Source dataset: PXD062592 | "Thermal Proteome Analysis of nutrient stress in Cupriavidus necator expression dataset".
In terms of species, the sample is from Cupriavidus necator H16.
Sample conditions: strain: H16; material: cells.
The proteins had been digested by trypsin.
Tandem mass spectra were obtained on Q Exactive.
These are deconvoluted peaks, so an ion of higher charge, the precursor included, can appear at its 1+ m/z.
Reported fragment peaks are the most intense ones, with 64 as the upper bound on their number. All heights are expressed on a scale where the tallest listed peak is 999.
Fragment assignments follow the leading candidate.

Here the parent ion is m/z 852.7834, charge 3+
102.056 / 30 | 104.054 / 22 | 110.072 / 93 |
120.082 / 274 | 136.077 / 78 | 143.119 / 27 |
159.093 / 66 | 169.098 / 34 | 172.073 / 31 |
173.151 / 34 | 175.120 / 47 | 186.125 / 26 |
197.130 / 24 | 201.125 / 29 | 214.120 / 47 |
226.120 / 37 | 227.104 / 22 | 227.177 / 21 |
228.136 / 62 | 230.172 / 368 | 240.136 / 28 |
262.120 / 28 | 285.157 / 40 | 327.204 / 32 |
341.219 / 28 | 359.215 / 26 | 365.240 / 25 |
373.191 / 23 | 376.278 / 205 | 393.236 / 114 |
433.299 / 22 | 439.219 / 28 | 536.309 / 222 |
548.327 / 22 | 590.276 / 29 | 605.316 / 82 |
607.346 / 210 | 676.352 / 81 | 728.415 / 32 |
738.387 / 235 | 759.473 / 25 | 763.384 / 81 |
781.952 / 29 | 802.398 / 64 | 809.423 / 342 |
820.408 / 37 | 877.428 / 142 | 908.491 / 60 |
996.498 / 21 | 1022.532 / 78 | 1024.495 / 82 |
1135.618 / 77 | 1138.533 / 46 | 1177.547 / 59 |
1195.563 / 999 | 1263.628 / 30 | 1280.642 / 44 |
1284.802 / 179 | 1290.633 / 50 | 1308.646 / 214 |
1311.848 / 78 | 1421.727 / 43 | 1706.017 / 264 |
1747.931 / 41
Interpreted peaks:
1195.563,b10
230.172,whole tag
809.423,y5
120.082,immonium F
738.387,y4
536.309,y2
1308.646,b11
607.346,y3
376.278,y1
877.428,b7
393.236,b1
605.316,b3
1024.495,b8
676.352,b4
763.384,b5
136.077,immonium Y
1022.532,y7
1135.618,y8
802.398,b6-H2O
228.136,int. LN
908.491,y6
1177.547,b10-H2O
1290.633,b11-H2O
214.120,int. NV
1138.533,b9
1421.727,b12
1747.931,b15
285.157,int. NGL
820.408,b6
327.204,int. LNV
172.073,int. NG
262.120,int. FN
341.219,int. ILN
186.125,int. NV-CO
365.240,a1
373.191,int. VAMA
104.054,immonium M
996.498,a8
227.177,int. LI
Sequence: (+229.16)-YPDASGGFNGLILNVAMAC(+57.02)K(+229.16)
P(correct): 99%
Modifications: a TMT 6/10/11-plex tag on the N-terminus, carbamidomethylation on C19 and a TMT 6/10/11-plex tag on K20
Error: +0.1 ppm
Bonds covered: 18 of 19
Residues the ladder does not order: P2-D3